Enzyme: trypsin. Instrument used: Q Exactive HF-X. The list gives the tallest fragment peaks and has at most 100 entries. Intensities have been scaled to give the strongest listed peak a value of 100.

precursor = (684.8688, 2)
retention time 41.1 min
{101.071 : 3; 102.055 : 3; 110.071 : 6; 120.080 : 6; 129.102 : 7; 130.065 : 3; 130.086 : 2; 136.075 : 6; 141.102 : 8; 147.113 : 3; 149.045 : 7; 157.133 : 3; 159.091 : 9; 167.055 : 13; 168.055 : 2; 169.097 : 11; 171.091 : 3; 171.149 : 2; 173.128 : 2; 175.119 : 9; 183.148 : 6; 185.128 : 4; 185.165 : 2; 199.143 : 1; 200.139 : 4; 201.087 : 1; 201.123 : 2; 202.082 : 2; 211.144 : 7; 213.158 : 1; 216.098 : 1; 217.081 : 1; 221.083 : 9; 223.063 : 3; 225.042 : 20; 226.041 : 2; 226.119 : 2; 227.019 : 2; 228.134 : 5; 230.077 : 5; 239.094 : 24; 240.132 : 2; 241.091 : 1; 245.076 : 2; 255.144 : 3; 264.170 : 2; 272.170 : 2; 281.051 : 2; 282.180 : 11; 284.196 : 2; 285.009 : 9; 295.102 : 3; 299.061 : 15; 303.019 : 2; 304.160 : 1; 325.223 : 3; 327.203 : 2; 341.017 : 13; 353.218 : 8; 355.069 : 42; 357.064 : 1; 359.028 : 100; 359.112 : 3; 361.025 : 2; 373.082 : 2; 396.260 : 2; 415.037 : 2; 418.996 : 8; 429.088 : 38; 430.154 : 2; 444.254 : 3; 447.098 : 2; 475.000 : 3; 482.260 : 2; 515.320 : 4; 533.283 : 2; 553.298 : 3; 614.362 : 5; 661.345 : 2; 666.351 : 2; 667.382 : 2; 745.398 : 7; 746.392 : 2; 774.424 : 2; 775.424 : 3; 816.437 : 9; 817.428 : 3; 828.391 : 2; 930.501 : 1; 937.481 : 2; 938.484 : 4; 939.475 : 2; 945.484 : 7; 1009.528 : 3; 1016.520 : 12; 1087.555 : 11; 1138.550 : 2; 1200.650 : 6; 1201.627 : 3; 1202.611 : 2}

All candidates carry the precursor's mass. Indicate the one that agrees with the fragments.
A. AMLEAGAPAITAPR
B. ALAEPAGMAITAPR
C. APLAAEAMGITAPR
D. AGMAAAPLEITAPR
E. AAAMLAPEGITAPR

APLAAEAMGITAPR, choice C. Matched b and y ions stand at 3 for A, 7 for B, 14 for C, 3 for D and 4 for E.

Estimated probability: 99%
Fragment annotation: 175.119 y1, 272.170 y2, 444.254 y4, 614.362 y6, 745.398 y7, 816.437 y8, 945.484 y9, 1016.520 y10, 1087.555 y11, 1200.650 y12, 169.097 b2, 282.180 b3, 353.218 b4, 553.298 b6, 255.144 y2-NH3, 264.170 b3-H2O, 141.102 a2, 325.223 a4, 102.055 imm E